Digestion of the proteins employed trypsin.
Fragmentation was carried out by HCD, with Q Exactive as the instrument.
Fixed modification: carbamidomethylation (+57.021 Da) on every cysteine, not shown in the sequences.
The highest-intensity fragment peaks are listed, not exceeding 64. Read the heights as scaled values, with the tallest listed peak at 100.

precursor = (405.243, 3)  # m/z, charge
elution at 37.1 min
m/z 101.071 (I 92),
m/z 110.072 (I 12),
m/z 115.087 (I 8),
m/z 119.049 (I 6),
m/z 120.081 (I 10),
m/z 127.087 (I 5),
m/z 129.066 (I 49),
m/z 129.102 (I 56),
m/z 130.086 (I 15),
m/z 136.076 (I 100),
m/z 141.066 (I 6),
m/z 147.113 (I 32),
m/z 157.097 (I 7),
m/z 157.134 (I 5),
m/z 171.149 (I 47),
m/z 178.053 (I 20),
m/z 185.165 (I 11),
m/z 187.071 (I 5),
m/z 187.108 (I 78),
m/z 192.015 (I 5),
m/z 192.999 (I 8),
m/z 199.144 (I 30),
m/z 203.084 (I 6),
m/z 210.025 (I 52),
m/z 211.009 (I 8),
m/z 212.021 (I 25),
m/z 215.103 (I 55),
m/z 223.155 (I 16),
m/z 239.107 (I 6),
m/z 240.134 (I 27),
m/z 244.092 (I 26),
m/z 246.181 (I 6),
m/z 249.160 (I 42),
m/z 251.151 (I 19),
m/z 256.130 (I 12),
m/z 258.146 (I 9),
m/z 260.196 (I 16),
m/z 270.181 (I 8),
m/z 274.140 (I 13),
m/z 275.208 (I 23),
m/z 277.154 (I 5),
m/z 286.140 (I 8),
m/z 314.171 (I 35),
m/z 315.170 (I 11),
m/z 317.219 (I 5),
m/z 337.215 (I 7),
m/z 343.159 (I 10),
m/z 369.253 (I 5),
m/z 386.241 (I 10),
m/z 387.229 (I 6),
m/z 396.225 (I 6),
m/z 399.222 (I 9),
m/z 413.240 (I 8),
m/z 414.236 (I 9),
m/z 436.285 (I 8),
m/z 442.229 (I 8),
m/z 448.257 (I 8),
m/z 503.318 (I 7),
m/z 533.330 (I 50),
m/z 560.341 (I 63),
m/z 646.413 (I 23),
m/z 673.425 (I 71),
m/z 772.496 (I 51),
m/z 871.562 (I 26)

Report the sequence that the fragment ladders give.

With a charge of 3+, the precursor at m/z 405.243 amounts to 1212.707 Da as a neutral molecule.

Stepping through the y ions from the C-terminus, beginning from water plus a proton (19.018):
y1 147.113: +128.095 = K
y2 275.208: +128.095 = K
y4 503.318: +228.110 = a gap (could be D + L/I, or E + V, or M + P, in either order)
y5 560.341: +57.023 = G
y6 673.425: +113.084 = L/I
y7 772.496: +99.071 = V
y8 871.562: +99.066 = V
What remains between the final y ion and the whole peptide (MH+)? 342.15 = an unassigned stretch

b series, read from the N-terminus, starting from a proton (1.007):
b? 129.066: +128.059 = a gap (could be Q, or A + G, in either order)
b? 244.092: +115.026 = D
b? 343.159: +99.067 = V
b? 442.229: +99.070 = V

The steps fix <128.059>DVVVLG<228.110>KK, where a mass stands for residues that they leave open. Leu and Ile weigh the same, so both are written L.

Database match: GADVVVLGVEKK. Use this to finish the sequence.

128.059: GA, 128.059 by calculation
228.110: VE, 228.111 by calculation
The peptide's calculated mass is 1212.708 Da.

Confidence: 99%
Labelled peaks:
  101.07 a2
  673.43 y6
  560.34 y5
  129.10 y1-H2O
  772.50 y7
  129.07 b2
  314.17 internal-DVV
  147.11 y1
  244.09 b3
  871.56 y8
  275.21 y2
  130.09 y1-NH3
  343.16 b4
  386.24 y3-H2O
  399.22 internal-LGVE
  414.24 a5
  270.18 internal-VLG
  413.24 internal-DVVV
  436.29 y8++
  442.23 b5
  286.14 internal-ADV
  503.32 y4
  337.22 y6++